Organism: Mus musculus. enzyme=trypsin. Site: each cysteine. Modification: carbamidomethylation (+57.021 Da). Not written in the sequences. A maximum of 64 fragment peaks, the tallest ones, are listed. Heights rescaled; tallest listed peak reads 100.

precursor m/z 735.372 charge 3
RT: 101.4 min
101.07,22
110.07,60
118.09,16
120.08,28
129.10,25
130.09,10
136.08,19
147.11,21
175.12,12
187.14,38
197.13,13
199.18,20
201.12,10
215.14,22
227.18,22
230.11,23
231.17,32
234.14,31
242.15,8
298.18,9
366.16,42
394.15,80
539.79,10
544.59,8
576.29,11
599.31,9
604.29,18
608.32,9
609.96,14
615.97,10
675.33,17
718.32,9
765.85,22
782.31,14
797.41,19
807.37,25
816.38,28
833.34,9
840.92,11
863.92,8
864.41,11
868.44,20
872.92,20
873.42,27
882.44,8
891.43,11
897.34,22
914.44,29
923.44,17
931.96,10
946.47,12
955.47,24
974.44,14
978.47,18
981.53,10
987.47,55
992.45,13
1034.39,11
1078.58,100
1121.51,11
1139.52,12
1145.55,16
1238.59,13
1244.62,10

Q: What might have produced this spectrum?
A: TM(+15.99)DRFDDHKGPTITLTQIV (almost certain)

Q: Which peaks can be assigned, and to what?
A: 110.07 [immonium H]; 987.47 [b(17) 2+]; 231.17 [y(2)]; 914.44 [b(16)-H2O 2+]; 120.08 [immonium F]; 816.38 [b(14) 2+]; 873.42 [b(15) 2+ isotope]; 807.37 [b(14)-H2O 2+]; 101.07 [immonium Q]; 765.85 [b(13) 2+]; 897.34 [b(7)]; 872.92 [b(15) 2+]; 978.47 [b(17)-H2O 2+]; 923.44 [b(16) 2+]; 118.09 [y(1)]; 782.31 [b(6)]; 1034.39 [b(8)]; 864.41 [b(15)-NH3 2+]; 833.34 [b(7)-CH4SO]; 863.92 [b(15)-H2O 2+]

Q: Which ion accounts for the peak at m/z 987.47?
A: Peak at m/z 987.47, assigned b(17) 2+: the first 17 residues (TMDRFDDHKGPTITLTQ), charge 2+.